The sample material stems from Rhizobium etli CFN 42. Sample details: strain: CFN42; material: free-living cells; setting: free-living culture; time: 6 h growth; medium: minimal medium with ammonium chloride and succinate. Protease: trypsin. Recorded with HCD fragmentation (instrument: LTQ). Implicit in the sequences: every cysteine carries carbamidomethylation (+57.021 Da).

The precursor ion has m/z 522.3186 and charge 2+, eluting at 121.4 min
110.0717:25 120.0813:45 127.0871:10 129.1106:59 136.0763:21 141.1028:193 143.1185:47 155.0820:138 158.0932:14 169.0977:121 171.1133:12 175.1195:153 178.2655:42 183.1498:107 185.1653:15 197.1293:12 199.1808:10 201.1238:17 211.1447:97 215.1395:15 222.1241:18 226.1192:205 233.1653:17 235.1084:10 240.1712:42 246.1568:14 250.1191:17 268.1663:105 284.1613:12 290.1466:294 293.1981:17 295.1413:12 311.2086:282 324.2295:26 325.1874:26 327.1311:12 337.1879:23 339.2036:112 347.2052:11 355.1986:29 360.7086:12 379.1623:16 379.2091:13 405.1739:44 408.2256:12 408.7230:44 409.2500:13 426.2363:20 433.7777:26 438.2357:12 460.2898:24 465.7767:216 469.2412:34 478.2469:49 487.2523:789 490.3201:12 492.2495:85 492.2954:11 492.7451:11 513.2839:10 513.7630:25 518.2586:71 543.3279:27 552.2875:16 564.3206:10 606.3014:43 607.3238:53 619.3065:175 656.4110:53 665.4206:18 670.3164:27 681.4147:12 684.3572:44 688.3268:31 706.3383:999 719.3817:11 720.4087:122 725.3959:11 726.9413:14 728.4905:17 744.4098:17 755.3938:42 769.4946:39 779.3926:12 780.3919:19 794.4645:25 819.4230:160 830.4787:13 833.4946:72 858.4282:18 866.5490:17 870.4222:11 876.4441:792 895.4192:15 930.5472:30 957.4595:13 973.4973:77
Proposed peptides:
  LPIIM[Oxidation]LTAR (0.45)
  IPILM[Oxidation]LTAR (0.45)
The I/L forms fit the peaks equally well.
Precursor neutral mass: 1042.623 Da
Fragment assignments (best match): y8²⁺ = 465.7767, y1 = 175.1195, y6 = 720.4087, a2 = 183.1498, b2 = 211.1447, y7 = 833.4946, y5 = 607.3238, y6-CH4SO = 656.4110, y7-CH4SO = 769.4946, y8 = 930.5472, y5-CH4SO = 543.3279, b3 = 324.2295, y8-CH4SO²⁺ = 433.7777, y4 = 460.2898, y8-CH4SO = 866.5490, y1-NH3 = 158.0932, y2 = 246.1568, precursor-CH4SO²⁺ = 490.3201, y6²⁺ = 360.7086, y3 = 347.2052